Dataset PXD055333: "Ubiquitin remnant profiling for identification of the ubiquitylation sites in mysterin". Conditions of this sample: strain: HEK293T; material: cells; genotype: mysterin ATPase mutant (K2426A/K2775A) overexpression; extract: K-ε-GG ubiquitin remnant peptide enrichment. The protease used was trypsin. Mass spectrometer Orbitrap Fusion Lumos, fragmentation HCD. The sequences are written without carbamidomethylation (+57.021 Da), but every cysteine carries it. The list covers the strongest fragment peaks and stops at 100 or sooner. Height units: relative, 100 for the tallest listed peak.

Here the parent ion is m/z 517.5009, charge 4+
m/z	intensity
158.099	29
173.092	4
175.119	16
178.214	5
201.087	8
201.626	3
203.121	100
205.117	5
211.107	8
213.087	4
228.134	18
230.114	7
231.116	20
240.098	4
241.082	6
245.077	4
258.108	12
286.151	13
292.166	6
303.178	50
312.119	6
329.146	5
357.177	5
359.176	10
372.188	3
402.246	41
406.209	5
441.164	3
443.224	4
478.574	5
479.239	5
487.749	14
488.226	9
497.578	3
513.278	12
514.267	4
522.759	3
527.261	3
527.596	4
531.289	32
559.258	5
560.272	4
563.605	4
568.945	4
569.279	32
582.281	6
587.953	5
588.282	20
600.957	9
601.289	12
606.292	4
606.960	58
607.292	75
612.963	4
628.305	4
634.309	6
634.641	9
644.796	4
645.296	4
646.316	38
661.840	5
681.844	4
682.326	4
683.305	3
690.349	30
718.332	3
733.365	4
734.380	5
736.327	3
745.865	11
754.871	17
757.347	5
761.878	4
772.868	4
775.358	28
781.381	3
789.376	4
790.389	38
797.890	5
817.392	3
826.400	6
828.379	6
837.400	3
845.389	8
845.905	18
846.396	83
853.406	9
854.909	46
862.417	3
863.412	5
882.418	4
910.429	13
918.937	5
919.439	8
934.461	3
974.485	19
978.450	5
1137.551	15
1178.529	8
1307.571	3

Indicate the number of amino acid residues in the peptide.
Residues: 16.

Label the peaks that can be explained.
203.121 (a2), 846.396 (y7), 303.178 (y2), 854.909 (y13^2), 402.246 (y3), 646.316 (y5), 790.389 (y12^2), 531.289 (y4), 569.279 (y9^2), 690.349 (y10^2), 775.358 (y6), 231.116 (b2), 974.485 (y8), 228.134 (int. VQ), 845.905 (y13-18^2), 754.871 (y11^2), 175.119 (y1), 1137.551 (y9), 487.749 (y8^2), 910.429 (y14-17^2), 286.151 (y2-17), 513.278 (y4-18), 258.108 (int. QE), 745.865 (y11-18^2), 359.176 (b3), 201.087 (int. EA), 919.439 (y14^2+i), 230.114 (int. QE-28), 292.166 (int. YK), 828.379 (y7-18), 406.209 (int. K(+114.04)Y), 918.937 (y14^2), 357.177 (int. VQE), 757.347 (y6-18), 559.258 (b5), 479.239 (y8-17^2), 329.146 (int. QEA), 173.092 (int. EA-28), 443.224 (int. AEK(+114.04)), 628.305 (y5-18), 240.098 (int. QE-18), 560.272 (y9-18^2), 606.292 (int. AEK(+114.04)Y), 527.596 (y12^3+i), 514.267 (y4-17), 245.077 (int. ED), 612.963 (y14^3), 781.381 (y12-18^2), 372.188 (int. EK(+114.04)), 527.261 (y12^3), 201.626 (y3^2)

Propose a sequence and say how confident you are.
MVQEAEK(+114.04)YKAEDEVQR, almost certain

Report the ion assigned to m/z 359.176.
m/z 359.176 is due to b3, that is, the first 3 residues (MVQ), charge 1+.

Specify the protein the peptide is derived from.
Heat shock 70 kDa protein 1A (HSPA1A, P0DMV8), residues 518 to 533.